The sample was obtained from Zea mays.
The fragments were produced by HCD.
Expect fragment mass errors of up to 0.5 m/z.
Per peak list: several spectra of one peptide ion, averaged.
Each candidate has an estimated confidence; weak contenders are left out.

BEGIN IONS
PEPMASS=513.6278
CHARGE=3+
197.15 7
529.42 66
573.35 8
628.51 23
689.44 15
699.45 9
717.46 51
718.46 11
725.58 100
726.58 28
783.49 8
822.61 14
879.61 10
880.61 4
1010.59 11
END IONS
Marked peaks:
  529.42 y5
  628.51 y6
  689.44 a7
  699.45 b7-H2O
  717.46 b7
  718.46 b7 isotope
  725.58 y7
  726.58 y7 isotope
  822.61 y8
  879.61 y9
  880.61 y9 isotope
  1010.59 b10
Best hit: KVPGDYGPPVLGAIR
Estimated probability: 90%
Modifications: none; Molecular formula: C71H115N19O19; Backbone bonds with an ion: 5 of 14